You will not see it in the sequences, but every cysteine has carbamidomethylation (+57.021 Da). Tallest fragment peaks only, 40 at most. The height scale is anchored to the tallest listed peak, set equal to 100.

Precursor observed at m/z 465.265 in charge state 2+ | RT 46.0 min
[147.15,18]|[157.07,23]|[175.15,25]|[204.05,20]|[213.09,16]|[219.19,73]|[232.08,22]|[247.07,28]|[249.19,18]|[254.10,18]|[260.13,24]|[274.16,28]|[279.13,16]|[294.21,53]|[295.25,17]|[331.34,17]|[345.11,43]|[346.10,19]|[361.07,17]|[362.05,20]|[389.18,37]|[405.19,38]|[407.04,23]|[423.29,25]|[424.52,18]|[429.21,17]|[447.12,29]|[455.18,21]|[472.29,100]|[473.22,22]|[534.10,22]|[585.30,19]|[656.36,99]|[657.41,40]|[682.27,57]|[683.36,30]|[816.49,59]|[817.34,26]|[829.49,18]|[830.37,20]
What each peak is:
175.15  y1 +R
274.16  y2 +V
345.11  y3 +A
816.49  y7
472.29  b4
585.30  b5 +L
656.36  b6 +A
157.07  y1-H2O
455.18  b4-NH3
473.22  b4 isotope
657.41  b6 isotope
817.34  y7 isotope
Match: LGN(deam)WLAVR (prob. 0.90)
Modified residues: deamidation on N3
Calculated monoisotopic mass: 928.5131 Da
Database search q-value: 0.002
Species: Homo sapiens
Precursor neutral mass: 928.515 Da
Stretches of unproven order: G2-W4

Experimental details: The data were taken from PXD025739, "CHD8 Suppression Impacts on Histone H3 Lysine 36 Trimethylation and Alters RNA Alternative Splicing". The sample originates from Homo sapiens. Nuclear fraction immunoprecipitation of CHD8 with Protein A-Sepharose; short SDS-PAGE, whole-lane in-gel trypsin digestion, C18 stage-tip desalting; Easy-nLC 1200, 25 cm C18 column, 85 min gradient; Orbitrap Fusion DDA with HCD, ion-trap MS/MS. Recorded for this sample: strain: iPSC-derived neural progenitor line GM8330-8; material: nuclear fraction; treatment: CHD8 immunoprecipitation (antibody NB100-60418, C-terminal); extract: co-immunoprecipitate, in-gel trypsin digest. Proteins were digested with trypsin. Setup: Orbitrap Fusion, HCD. MS2 resolution: low (0.5 m/z tolerance).